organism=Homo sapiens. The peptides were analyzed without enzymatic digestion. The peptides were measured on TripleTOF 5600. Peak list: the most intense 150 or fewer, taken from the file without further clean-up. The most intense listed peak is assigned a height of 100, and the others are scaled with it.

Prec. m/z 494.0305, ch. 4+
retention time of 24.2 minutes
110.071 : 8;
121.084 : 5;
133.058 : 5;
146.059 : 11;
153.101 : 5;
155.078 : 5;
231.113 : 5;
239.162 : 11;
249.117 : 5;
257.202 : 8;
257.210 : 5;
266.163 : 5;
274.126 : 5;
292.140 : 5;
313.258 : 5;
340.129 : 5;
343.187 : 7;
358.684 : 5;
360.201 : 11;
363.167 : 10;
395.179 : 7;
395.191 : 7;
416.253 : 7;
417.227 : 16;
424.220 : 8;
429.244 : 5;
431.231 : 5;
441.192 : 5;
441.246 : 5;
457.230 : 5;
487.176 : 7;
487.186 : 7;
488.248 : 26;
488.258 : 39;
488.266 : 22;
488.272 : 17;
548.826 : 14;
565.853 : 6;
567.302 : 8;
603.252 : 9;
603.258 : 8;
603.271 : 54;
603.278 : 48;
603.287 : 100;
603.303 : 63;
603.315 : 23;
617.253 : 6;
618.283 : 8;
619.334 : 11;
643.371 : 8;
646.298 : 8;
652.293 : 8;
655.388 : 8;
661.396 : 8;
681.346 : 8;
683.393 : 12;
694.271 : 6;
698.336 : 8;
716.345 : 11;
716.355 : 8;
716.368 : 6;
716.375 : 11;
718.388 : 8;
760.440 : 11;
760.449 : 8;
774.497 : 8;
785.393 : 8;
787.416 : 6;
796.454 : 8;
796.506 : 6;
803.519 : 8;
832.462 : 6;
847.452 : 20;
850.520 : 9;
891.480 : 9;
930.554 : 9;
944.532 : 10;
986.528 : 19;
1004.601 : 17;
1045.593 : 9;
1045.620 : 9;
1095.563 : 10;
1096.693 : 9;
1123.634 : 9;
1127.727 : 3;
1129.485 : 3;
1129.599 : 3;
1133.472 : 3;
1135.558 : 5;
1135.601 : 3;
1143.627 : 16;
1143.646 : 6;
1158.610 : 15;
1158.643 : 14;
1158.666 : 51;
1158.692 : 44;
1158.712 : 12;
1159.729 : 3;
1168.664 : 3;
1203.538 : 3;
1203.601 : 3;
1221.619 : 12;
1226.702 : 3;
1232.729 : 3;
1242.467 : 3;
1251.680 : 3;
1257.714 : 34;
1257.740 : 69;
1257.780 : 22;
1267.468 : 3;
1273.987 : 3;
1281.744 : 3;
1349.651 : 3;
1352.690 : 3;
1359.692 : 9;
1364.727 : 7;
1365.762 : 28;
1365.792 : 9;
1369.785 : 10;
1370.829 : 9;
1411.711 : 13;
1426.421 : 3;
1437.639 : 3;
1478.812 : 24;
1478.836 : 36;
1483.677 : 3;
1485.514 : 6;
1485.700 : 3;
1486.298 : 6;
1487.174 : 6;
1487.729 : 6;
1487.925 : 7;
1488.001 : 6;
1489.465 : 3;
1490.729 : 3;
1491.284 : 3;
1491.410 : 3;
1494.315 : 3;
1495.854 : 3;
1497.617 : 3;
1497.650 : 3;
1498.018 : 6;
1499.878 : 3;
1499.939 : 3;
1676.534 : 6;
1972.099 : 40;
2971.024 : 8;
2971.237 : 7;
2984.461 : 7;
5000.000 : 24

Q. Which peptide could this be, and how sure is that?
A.
1. GPHAGKLVAIVDVIDQNRA 99%

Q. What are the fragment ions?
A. 360.201 -> y3, 488.258 -> y4, 603.287 -> y5, 716.368 -> y6, 358.684 -> y6 2+, 155.078 -> b2, 292.140 -> b3, 661.396 -> b7, 760.449 -> b8, 416.253 -> b9 2+, 1158.666 -> b12, 1257.740 -> b13, 1370.829 -> b14, 457.230 -> y8-NH3 2+, 832.462 -> y16-H2O 2+, 274.126 -> b3-H2O, 643.371 -> b7-H2O, 110.071 -> imm. H

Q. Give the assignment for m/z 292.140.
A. The ion observed at m/z 292.140 is b3. It represents the first 3 residues (GPH), charge 1+.

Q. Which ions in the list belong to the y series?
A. y3, y4, y5 and y6.

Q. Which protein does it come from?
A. Large ribosomal subunit protein eL14 (RPL14, P50914), residues 18 to 36.

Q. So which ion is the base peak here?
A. You are looking at y5 at m/z 603.287, which corresponds to the last 5 residues (DQNRA), charge 1+.